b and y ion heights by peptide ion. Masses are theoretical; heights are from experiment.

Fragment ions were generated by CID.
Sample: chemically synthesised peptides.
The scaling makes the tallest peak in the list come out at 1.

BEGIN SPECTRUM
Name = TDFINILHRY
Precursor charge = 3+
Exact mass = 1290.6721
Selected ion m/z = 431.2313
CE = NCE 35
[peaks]
182.08(0.001) = y1+
217.08(0.101) = b2+
238.12(0.004) = y3++
294.67(0.009) = y4++
338.18(0.007) = y2+
351.21(0.006) = y5++
364.15(0.015) = b3+
408.23(0.096) = y6++
464.77(0.138) = y7++
475.24(0.039) = y3+
477.23(0.003) = b4+
538.31(1.000) = y8++
555.81(0.004) = b9++
588.33(0.022) = y4+
591.28(0.005) = b5+
595.82(0.084) = y9++
701.41(0.004) = y5+
704.36(0.010) = b6+
815.45(0.006) = y6+
817.45(0.001) = b7+
928.54(0.001) = y7+
954.50(0.001) = b8+
END SPECTRUM

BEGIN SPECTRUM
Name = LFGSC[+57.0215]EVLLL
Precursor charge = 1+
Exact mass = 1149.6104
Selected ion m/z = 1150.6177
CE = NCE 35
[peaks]
358.27(0.005) = y3+
405.21(0.003) = b4+
457.34(0.003) = y4+
586.38(0.013) = y5+
694.29(0.028) = b6+
746.41(0.008) = y6+
793.35(0.222) = b7+
833.44(0.016) = y7+
890.47(0.046) = y8+
906.44(0.488) = b8+
1019.52(1.000) = b9+
1037.53(0.059) = y9+
END SPECTRUM

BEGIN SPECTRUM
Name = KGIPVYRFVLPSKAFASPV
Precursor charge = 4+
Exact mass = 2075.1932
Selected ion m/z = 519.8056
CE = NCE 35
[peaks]
186.12(0.004) = b2+
215.14(1.000) = y2+
248.17(0.002) = b5++
272.17(0.006) = b7+++
299.21(0.019) = b3+
302.17(0.108) = y3+
321.19(0.005) = b8+++
329.70(0.004) = b6++
354.21(0.012) = b9+++
360.21(0.003) = y7++
373.21(0.017) = y4+
396.26(0.013) = b4+
403.72(0.031) = y8++
407.75(0.034) = b7++
452.25(0.145) = y9++
453.27(0.096) = b12+++
495.97(0.059) = b13+++
508.79(0.024) = y10++
520.28(0.001) = y5+
527.96(0.006) = y14+++
530.82(0.179) = b9++
558.33(0.006) = y11++
592.35(0.894) = b16+++
631.03(0.007) = y17+++
635.89(0.077) = b11++
653.71(0.151) = b18+++
658.39(0.015) = b6+
679.40(0.144) = b12++
709.91(0.002) = y13++
719.41(0.015) = y7+
743.45(0.038) = b13++
778.97(0.033) = b14++
791.44(0.004) = y14++
806.44(0.028) = y8+
814.49(0.023) = b7+
840.98(0.008) = y15++
852.50(0.003) = b15++
889.50(0.009) = y16++
903.49(0.066) = y9+
946.05(0.001) = y17++
961.56(0.002) = b8+
1060.63(0.002) = b9+
1173.71(0.002) = b10+
END SPECTRUM

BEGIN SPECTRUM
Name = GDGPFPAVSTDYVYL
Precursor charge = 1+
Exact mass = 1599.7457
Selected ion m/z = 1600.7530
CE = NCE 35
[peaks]
474.20(0.008) = b5+
557.30(0.005) = y4+
571.25(0.089) = b6+
642.29(0.029) = b7+
672.32(0.003) = y5+
741.36(0.178) = b8+
773.37(0.006) = y6+
828.39(0.056) = b9+
860.40(0.012) = y7+
929.44(0.035) = b10+
959.47(0.029) = y8+
1030.51(0.006) = y9+
1044.46(0.170) = b11+
1127.56(0.348) = y10+
1207.53(0.226) = b12+
1274.63(0.012) = y11+
1306.59(1.000) = b13+
1371.68(0.053) = y12+
1428.70(0.315) = y13+
1469.66(0.723) = b14+
1543.73(0.004) = y14+
END SPECTRUM

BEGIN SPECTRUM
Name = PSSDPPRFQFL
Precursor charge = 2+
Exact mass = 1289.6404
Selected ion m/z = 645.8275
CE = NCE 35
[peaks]
185.09(0.012) = b2+
272.12(0.015) = b3+
279.17(0.017) = y2+
369.18(0.050) = b7++
387.15(0.641) = b4+
404.23(0.001) = y6++
407.23(0.001) = y3+
442.72(0.003) = b8++
452.76(0.093) = y7++
484.20(0.030) = b5+
506.75(0.022) = b9++
510.27(0.012) = y8++
553.79(0.008) = y9++
554.30(0.002) = y4+
580.28(0.117) = b10++
581.26(0.041) = b6+
597.30(0.004) = y10++
710.40(0.003) = y5+
737.36(0.007) = b7+
807.45(0.021) = y6+
884.43(0.006) = b8+
904.50(1.000) = y7+
1012.48(0.022) = b9+
1019.53(0.010) = y8+
1106.56(0.026) = y9+
1159.55(0.004) = b10+
1193.59(0.012) = y10+
END SPECTRUM

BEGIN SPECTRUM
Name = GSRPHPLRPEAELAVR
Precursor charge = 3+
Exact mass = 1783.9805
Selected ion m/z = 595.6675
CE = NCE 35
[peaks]
173.12(0.007) = y3++
175.12(0.040) = y1+
229.66(0.007) = y4++
268.14(0.010) = b5++
274.19(0.009) = y2+
294.18(0.011) = y5++
301.16(0.094) = b3+
316.67(0.012) = b6++
345.22(0.017) = y3+
373.21(0.024) = b7++
394.22(0.005) = y7++
398.21(0.012) = b4+
442.75(0.112) = y8++
451.26(0.130) = b8++
458.31(0.132) = y4+
535.27(0.152) = b5+
564.31(0.172) = b10++
577.34(0.259) = y10++
587.35(0.170) = y5+
625.86(0.201) = y11++
632.33(0.038) = b6+
658.39(0.153) = y6+
664.35(0.219) = b12++
694.39(0.049) = y12++
720.89(0.141) = b13++
742.92(1.000) = y13++
745.41(0.060) = b7+
756.41(0.459) = b14++
787.43(0.066) = y7+
805.94(0.368) = b15++
864.49(0.004) = y15++
884.48(0.318) = y8+
901.51(0.015) = b8+
998.56(0.003) = b9+
1040.58(0.001) = y9+
1327.69(0.001) = b12+
1387.78(0.001) = y12+
1511.81(0.001) = b14+
END SPECTRUM

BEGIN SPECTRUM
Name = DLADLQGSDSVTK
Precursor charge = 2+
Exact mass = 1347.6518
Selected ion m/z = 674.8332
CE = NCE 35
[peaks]
229.12(0.108) = b2+
248.16(0.063) = y2+
300.16(0.091) = b3+
318.66(0.001) = y6++
347.17(0.023) = y7++
347.23(0.023) = y3+
411.20(0.007) = y8++
415.18(0.169) = b4+
434.26(0.068) = y4+
467.75(0.024) = y9++
525.26(0.027) = y10++
528.27(0.414) = b5+
549.29(0.090) = y5+
560.78(0.279) = y11++
617.32(0.019) = y12++
636.32(0.123) = y6+
656.33(0.439) = b6+
693.34(1.000) = y7+
713.35(0.070) = b7+
800.38(0.053) = b8+
821.40(0.602) = y8+
915.41(0.045) = b9+
934.48(0.230) = y9+
1002.44(0.028) = b10+
1049.51(0.363) = y10+
1101.51(0.093) = b11+
1120.55(0.229) = y11+
1202.55(0.069) = b12+
END SPECTRUM

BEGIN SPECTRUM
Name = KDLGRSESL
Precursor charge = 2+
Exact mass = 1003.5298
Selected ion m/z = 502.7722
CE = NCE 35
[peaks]
219.13(0.069) = y2+
244.13(0.135) = b2+
285.67(0.006) = b5++
296.16(0.004) = y5++
324.67(0.002) = y6++
329.19(0.024) = b6++
348.18(0.004) = y3+
357.21(0.050) = b3+
381.21(0.015) = y7++
393.71(0.305) = b7++
414.23(0.025) = b4+
435.21(0.020) = y4+
437.22(0.422) = b8++
570.34(0.033) = b5+
591.31(0.015) = y5+
648.33(0.280) = y6+
657.37(0.019) = b6+
761.42(0.731) = y7+
786.41(0.095) = b7+
873.44(0.022) = b8+
876.44(1.000) = y8+
END SPECTRUM